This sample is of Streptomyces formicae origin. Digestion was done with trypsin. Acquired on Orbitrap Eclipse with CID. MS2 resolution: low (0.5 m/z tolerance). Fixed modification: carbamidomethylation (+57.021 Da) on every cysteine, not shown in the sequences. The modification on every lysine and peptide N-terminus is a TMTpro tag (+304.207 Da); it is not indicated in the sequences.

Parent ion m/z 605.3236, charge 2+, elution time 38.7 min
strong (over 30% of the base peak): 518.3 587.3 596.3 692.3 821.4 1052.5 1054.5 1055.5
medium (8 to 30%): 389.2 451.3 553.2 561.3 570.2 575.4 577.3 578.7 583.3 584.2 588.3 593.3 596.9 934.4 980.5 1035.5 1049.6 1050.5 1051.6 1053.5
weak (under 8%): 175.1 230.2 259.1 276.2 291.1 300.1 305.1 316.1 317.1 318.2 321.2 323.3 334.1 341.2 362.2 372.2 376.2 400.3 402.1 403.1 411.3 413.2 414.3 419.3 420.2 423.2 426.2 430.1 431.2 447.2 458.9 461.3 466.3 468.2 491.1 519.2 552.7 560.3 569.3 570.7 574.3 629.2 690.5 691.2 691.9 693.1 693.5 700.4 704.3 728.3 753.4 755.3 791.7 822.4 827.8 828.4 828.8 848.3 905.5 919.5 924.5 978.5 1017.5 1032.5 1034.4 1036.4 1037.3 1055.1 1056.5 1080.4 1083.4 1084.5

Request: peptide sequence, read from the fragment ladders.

The neutral mass is 1208.633 Da for the 2+ precursor at m/z 605.3236.

y ladder, read from the C-terminal end, beginning with water plus a proton (19.018):
y1 175.1: +156.1 = R
y2 276.2: +101.1 = T
y3 389.2: +113.0 = L/I
y4 518.3: +129.1 = E
y? 704.3: +186.0 = a gap that could be W, or A + D, or E + G, or S + V
Last y ion to MH+: 505.3 = a gap that could be N + S, after taking off the terminal +304.21

The b ions, taken from the N-terminus, build up from a proton (1.007):
b1 362.2: +361.2 = G with the terminal +304.21
b2 419.3: +57.1 = G
b4 577.3: +158.0 = a gap that could be A + S, or G + T
b5 692.3: +115.0 = D
b6 821.4: +129.1 = E
b7 934.4: +113.0 = L/I
b8 1035.5: +101.1 = T
From the last b ion to the whole peptide (MH+ - H2O): 156.1 = R

The complement of y 704.3 lies 87.0 from b 419.3: S
The complement of y 704.3 lies 71.0 from b 577.3: A

The sequence assigned to this spectrum is GGSADELTR, and its computed mass is 1208.632 Da. Telling L from I takes more than these masses.

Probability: 99%
Interpreted peaks: y1 at 175.1, y2 at 276.2, b1 at 362.2, y3 at 389.2, b2 at 419.3, y4 at 518.3, y4 isotope at 519.2, b4 at 577.3, parent-H2O++ at 596.3, b5 at 692.3, y6 at 704.3, b6 at 821.4, b6 isotope at 822.4, b7 at 934.4, b8-H2O at 1017.5, b8 at 1035.5, b8 isotope at 1036.4